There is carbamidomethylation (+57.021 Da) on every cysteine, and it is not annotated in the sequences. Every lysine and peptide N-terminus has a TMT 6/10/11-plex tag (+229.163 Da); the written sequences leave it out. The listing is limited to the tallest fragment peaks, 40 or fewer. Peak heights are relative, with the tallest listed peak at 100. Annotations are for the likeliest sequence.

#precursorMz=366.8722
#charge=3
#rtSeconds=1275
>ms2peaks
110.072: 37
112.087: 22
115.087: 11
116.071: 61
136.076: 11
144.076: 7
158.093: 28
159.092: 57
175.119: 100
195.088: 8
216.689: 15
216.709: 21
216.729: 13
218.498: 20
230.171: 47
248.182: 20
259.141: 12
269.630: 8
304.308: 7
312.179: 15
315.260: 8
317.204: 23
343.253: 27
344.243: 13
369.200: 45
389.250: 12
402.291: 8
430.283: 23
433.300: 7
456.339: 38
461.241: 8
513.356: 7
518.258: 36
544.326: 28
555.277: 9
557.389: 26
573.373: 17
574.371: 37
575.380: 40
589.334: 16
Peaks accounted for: 110.072 [imm H]; 112.087 [imm R-NH3]; 158.093 [y1-NH3]; 159.092 [imm W]; 175.119 [y1]; 195.088 [int(GH)]; 230.171 [cleaved tag]; 269.630 [y4-NH3++]; 312.179 [y2]; 317.204 [b1]; 369.200 [y3]; 402.291 [a2]; 430.283 [b2]; 544.326 [b3]; 555.277 [y4]
ID: SLNWGHR
Match confidence: confident
Formula: C46[13C]4H76N15[15N]O12
Cleavages seen: 6 of 6
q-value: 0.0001
From protein: Thioredoxin reductase 2, mitochondrial (Txnrd2, Q9Z0J5)
Species: Rattus norvegicus

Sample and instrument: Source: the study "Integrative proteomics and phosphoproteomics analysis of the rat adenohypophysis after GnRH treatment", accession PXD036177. The biological material was derived from Rattus norvegicus. The sample: material: adenohypophysis; multiplexed conditions: negative control and GnRH (gonadorelin) treated. Proteins were digested with trypsin. Fragmentation by HCD; spectra measured on Q Exactive HF.